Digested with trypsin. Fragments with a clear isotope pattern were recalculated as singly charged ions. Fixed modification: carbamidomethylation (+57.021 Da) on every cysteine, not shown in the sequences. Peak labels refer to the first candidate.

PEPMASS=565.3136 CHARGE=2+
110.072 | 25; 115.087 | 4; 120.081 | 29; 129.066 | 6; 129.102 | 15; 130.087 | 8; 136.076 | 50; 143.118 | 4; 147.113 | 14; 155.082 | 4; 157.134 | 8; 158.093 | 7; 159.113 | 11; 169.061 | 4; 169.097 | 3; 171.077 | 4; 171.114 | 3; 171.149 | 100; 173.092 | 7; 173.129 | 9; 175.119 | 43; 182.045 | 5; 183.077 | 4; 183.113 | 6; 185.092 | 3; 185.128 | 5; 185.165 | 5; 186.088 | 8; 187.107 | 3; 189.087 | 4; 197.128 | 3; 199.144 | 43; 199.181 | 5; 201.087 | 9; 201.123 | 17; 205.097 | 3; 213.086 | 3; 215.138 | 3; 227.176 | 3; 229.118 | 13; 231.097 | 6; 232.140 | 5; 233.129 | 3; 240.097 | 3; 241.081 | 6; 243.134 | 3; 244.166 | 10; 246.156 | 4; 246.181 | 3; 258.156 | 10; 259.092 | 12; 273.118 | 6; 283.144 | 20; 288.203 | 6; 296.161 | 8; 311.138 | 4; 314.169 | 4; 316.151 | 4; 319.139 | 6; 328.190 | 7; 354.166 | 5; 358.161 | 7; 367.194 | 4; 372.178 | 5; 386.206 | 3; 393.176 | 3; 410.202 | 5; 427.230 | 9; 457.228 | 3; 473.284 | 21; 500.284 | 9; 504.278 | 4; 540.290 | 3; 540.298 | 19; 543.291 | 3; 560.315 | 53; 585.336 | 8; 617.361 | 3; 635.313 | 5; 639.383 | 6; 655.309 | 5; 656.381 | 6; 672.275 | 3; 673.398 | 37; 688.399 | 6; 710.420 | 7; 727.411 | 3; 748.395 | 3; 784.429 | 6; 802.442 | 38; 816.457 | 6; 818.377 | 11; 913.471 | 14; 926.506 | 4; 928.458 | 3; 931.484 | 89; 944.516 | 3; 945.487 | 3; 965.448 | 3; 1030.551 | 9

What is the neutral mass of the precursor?
Taking the proton mass 1.00728 off the m/z and then multiplying by 2 gives 1128.613 Da.

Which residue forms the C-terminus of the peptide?
Residue: arginine (R).

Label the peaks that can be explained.
175.119 → y1 +R
288.203 → y2 +L
473.284 → y4 +GQ
560.315 → y5 +S
673.398 → y6 +L
802.442 → y7 +E
931.484 → y8 +E
1030.551 → y9 +V
199.144 → b2 +VV
328.190 → b3 +E
457.228 → b4 +E
158.093 → y1-NH3
543.291 → y5-NH3
784.429 → y7-H2O
913.471 → y8-H2O
171.149 → a2
173.129 → LS-CO internal
183.113 → LS-H2O internal
186.088 → GQ internal
201.123 → LS internal
215.138 → EL-CO internal
229.118 → VE internal
231.097 → EE-CO internal
241.081 → EE-H2O internal
243.134 → EL internal
259.092 → EE internal
273.118 → SGQ internal
354.166 → EEL-H2O internal
358.161 → VEE internal
372.178 → EEL internal
386.206 → LSGQ internal

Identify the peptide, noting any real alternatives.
{"VVEELSGQLR": "confident"}